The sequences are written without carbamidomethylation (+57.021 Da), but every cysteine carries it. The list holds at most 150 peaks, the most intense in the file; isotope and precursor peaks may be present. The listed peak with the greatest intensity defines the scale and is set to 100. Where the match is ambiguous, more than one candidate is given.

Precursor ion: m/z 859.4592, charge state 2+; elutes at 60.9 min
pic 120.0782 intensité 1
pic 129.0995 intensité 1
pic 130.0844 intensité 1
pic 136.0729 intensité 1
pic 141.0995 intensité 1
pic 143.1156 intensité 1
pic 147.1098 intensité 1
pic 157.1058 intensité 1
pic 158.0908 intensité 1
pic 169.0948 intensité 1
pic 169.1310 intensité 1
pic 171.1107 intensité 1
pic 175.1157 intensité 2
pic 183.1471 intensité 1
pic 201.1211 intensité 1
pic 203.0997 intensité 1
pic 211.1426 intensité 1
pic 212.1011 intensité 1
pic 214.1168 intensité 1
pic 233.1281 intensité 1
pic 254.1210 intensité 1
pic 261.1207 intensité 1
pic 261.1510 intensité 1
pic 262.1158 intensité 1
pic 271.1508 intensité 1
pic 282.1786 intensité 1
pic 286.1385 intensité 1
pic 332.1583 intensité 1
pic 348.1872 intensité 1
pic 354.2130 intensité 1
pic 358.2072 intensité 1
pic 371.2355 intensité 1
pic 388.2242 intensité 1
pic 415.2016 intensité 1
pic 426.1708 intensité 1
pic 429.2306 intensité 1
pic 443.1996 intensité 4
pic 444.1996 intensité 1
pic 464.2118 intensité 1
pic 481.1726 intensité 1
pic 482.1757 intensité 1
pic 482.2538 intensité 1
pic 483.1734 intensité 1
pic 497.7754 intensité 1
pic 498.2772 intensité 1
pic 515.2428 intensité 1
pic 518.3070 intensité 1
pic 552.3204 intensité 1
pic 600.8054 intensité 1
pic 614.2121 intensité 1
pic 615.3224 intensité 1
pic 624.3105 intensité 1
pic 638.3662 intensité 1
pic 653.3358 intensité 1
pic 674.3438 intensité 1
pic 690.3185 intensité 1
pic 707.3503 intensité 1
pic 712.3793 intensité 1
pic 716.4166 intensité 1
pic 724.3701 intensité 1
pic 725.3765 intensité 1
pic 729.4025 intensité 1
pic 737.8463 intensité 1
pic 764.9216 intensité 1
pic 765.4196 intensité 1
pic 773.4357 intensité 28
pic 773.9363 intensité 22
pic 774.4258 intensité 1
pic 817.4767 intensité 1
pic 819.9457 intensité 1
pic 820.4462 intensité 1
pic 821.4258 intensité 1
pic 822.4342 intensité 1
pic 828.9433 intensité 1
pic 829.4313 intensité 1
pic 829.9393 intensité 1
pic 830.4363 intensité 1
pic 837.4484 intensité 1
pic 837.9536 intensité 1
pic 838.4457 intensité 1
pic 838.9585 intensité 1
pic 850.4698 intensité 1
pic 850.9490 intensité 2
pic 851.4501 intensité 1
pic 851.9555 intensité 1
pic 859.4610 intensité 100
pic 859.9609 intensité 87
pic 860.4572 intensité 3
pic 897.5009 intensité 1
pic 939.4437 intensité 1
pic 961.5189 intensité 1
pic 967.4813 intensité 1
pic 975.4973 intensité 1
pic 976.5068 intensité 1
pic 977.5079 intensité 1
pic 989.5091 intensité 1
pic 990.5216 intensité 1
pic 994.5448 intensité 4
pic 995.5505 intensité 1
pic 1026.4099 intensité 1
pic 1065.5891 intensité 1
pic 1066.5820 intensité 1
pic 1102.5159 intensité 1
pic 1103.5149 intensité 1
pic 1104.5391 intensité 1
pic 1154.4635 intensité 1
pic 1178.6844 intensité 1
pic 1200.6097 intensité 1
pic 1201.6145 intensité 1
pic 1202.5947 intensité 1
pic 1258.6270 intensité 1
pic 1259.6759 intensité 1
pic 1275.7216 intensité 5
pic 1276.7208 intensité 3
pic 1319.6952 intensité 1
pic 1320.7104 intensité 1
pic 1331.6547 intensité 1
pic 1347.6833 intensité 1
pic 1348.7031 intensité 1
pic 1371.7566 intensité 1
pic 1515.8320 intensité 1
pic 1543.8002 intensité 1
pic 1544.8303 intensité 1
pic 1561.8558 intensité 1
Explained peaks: precursor++ 859.4610 | precursor++ 13C 859.9609 | y14++ 773.4357 | y14++ 13C 773.9363 | y12+ 1275.7216 | y9+ 994.5448 | b4+ 443.1996 | y12+ 13C 1276.7208 | precursor++ 13C2 860.4572 | y1+ 175.1157 | precursor-NH3++ 850.9490 | y9+ 13C 995.5505 | b7+ 724.3701 | y3-NH3+ 354.2130 | b10+ 989.5091 | precursor-NH3++ 13C 851.4501 | y9++ 497.7754 | y14-NH3++ 764.9216 | internal-NR 271.1508 | b13+ 1347.6833 | b7-NH3+ 707.3503 | b15+ 1543.8002 | y10+ 1065.5891 | Imm-F 120.0782 | y14-NH3++ 13C 765.4196 | y6+ 729.4025 | b7+ 13C 725.3765 | a4+ 415.2016 | y3+ 371.2355 | y15-NH3++ 822.4342 | b13++ 674.3438 | y8+ 897.5009 | b12+ 1200.6097 | b12+ 13C 1201.6145 | y6-NH3+ 712.3793 | precursor-NH3++ 13C2 851.9555 | b4-NH3+ 426.1708 | a10+ 961.5189 | internal-NF 262.1158 | b6+ 653.3358 | internal-PN 212.1011 | y13++ 716.4166 | y5-NH3+ 615.3224 | y9++ 13C 498.2772 | internal-PL-CO 183.1471 | b4+ 13C 444.1996 | y4+ 518.3070 | internal-PLA 282.1786 | y12++ 638.3662 | b8+ 821.4258 | b12++ 600.8054 | internal-PPAPNF 624.3105 | internal-PL 211.1426 | y1-NH3+ 158.0908
Peptide: GDNRPLAPPAPNFPVR (confidence 99%)
Modified residues: none | Formula: C77H120N24O21 | Monoisotopic mass: 1716.9060 Da | Share of listed intensity explained: 92% | Bond coverage: 10 of 15 | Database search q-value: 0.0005 | Protein: ABC transporter permease (F7D13_12925, A0ABX6EKK2) | Precursor neutral mass: 1716.904 Da | Residues whose order the peaks leave open: G1-D2, P5-L6, P9-A10, P11-N12, P14-V15

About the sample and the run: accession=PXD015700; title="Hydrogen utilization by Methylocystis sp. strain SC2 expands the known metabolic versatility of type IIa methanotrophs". The sample comes from Methylocystis hydrogenophila. Conditions of this sample: strain: SC2; material: cells. The enzyme used for digestion was trypsin. Spectra from Q Exactive.